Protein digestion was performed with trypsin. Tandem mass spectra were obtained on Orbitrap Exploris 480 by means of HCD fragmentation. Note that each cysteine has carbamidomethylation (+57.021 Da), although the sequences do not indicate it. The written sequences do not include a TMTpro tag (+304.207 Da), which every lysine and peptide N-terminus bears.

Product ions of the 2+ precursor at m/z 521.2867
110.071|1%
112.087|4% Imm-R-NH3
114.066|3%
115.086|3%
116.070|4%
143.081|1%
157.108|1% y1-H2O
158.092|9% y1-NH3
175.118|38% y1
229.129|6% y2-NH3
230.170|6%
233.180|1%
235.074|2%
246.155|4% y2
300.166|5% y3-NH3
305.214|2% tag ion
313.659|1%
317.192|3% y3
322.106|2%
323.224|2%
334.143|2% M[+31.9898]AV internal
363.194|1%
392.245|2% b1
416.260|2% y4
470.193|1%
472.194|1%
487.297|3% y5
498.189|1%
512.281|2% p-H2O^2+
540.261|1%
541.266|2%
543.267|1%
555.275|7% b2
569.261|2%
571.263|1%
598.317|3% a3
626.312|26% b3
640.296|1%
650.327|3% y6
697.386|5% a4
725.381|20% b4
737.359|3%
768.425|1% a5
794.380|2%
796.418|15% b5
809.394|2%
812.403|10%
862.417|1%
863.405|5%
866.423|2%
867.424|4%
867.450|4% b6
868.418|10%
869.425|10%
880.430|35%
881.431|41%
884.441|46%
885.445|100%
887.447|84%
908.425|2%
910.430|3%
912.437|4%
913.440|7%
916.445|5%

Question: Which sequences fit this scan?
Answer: {"SM[+31.9898]AVAAR": "90%"}

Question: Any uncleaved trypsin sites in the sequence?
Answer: There are none.